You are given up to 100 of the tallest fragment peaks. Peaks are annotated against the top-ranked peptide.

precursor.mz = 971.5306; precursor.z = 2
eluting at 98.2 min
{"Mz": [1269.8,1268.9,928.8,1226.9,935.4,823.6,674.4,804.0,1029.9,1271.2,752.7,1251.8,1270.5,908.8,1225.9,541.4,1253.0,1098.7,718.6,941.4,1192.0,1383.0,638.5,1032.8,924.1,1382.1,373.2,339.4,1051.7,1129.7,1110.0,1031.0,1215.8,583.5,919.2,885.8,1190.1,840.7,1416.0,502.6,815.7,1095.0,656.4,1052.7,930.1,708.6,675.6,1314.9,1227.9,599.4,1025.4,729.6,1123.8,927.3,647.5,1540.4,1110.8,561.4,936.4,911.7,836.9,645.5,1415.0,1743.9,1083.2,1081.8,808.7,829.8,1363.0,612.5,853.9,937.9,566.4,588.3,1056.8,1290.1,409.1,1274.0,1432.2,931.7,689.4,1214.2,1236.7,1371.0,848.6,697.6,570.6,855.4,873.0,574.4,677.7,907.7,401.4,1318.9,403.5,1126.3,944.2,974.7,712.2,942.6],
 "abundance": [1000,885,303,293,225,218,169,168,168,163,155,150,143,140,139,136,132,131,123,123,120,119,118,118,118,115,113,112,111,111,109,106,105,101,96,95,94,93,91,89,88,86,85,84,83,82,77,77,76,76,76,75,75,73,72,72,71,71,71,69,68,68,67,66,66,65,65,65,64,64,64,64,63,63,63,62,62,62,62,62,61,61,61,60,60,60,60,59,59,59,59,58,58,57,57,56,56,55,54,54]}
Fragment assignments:
403.5: b4
502.6: y4
561.4: b6
656.4: b7-H2O
674.4: b7
815.7: y7
911.7: y8-NH3
928.8: y8
1029.9: y9
1031.0: y9 13C
1251.8: y12-NH3
1253.0: y12-NH3 13C
1268.9: y12
1382.1: y13
1383.0: y13 13C
Possible sequences:
* ADDTSALPAATLK(+43.01)AAELIK [more likely than not, 75%]
* ADDTSALPAATLKAAELIK(+43.01) [less likely, 10%]
* something unlisted [less likely, 15%]
The site of the modification is ambiguous.
Precursor neutral mass: 1941.047 Da

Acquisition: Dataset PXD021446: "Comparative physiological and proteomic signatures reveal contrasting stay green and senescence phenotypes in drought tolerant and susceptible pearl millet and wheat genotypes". Species in the dataset: Triticum aestivum and [Pennisetum] glaucum subsp. monodii. The sample: extract: total protein, SDS-PAGE pre-fractionated, in-gel tryptic digest. Proteolysis was carried out with trypsin. These are CID spectra acquired on LTQ Orbitrap Elite. Fragment m/z values are accurate only to about 0.5.